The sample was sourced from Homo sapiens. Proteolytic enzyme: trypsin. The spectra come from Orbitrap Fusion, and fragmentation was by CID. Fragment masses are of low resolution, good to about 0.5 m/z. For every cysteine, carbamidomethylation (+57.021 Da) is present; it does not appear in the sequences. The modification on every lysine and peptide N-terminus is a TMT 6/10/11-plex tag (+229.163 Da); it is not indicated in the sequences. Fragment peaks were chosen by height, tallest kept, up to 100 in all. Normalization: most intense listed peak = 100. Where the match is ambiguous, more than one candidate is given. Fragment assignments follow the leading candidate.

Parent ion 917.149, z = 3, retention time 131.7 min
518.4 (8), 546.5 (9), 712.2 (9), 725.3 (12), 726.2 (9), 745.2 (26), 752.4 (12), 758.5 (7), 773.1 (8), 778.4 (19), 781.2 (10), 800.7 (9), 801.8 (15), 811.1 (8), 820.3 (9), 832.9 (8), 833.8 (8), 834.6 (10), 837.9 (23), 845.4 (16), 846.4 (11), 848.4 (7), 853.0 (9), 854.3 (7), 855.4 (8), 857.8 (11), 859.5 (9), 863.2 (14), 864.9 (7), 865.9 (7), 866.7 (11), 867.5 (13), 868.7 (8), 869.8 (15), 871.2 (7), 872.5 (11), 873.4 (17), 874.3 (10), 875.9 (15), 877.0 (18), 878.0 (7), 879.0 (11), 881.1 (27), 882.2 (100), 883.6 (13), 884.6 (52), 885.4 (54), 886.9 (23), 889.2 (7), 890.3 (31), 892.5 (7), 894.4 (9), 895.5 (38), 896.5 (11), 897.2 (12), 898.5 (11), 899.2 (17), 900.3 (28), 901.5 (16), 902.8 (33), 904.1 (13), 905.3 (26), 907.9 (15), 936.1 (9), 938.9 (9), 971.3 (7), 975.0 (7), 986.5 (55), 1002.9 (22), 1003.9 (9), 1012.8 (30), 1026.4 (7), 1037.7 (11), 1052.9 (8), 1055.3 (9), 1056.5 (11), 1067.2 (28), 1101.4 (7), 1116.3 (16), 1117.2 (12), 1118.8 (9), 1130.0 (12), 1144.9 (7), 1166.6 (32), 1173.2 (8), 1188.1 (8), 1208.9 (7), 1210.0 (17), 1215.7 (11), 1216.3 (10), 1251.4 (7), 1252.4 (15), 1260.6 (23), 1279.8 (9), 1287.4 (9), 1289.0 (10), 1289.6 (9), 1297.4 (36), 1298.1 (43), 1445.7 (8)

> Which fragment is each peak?
y6	518.4
b4	725.3
y8	745.2
y9-H2O	855.4
y9	873.4
y9 iso1	874.3
b14 2+	882.2
b15 2+	938.9
y10	986.5
b16 2+	1002.9
y20 2+	1012.8
y21 2+	1056.5
b17 2+	1067.2
y11	1101.4
y22 2+	1130.0
b19 2+	1144.9
y23 2+	1210.0
y15	1445.7

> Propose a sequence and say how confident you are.
TCFSPNRVIGLSSDLQQVGGASAR
Assignment confidence: very strong